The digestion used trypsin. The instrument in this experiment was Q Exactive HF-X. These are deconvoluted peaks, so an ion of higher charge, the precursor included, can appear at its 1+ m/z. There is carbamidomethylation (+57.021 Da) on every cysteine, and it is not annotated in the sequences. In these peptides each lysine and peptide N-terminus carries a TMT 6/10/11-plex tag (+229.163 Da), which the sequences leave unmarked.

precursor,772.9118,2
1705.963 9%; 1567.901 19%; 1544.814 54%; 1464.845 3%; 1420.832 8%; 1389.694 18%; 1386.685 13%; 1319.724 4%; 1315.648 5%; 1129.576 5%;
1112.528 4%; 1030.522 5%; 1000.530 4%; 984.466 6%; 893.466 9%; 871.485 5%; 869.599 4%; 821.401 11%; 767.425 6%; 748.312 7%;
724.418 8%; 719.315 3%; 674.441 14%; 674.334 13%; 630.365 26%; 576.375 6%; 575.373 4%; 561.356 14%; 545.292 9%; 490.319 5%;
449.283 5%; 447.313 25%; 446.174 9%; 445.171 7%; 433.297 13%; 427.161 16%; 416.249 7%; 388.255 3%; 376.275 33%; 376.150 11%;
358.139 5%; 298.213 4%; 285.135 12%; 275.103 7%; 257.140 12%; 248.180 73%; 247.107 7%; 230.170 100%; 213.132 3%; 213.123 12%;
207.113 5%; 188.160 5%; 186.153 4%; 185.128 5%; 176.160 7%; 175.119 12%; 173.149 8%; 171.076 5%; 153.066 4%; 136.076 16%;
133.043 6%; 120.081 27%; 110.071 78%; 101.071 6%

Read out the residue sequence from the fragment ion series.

For precursor m/z 772.9118 and charge 2+: neutral mass 1543.809 Da.

Stepping through the y ions from the C-terminus, beginning from water plus a proton (19.018):
y1 376.275: +357.257 = K(+229.16)
y2 433.297: +57.022 = G
y3 561.356: +128.059 = Q
y4 724.418: +163.062 = Y
y5 871.485: +147.067 = F
y6 1000.530: +129.045 = E
y7 1129.576: +129.046 = E
From the last y ion to the whole peptide (MH+): 415.24 = W with the terminal +229.16

b ladder, read from the N-terminal end, beginning with a proton (1.007):
b1 416.249: +415.242 = W with the terminal +229.16
b2 545.292: +129.043 = E
b3 674.334: +129.042 = E
b4 821.401: +147.067 = F
b5 984.466: +163.065 = Y
b6 1112.528: +128.062 = Q
The whole peptide (MH+ - H2O) lies 414.28 above the last b ion, matching tentatively G + K(+229.16), order unknown

The spectrum matches WEEFYQGK, whose calculated mass is 1543.808 Da.

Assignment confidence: near certain
Fragment matches:
| m/z | ion |
|---|---|
| 101.071 | immonium Q |
| 120.081 | immonium F |
| 136.076 | immonium Y |
| 230.170 | cleaved tag |
| 376.275 | y1+ |
| 388.255 | a1+ |
| 416.249 | b1+ |
| 433.297 | y2+ |
| 545.292 | b2+ |
| 561.356 | y3+ |
| 674.334 | b3+ |
| 724.418 | y4+ |
| 821.401 | b4+ |
| 871.485 | y5+ |
| 984.466 | b5+ |
| 1000.530 | y6+ |
| 1112.528 | b6+ |
| 1129.576 | y7+ |
| 1544.814 | p+ |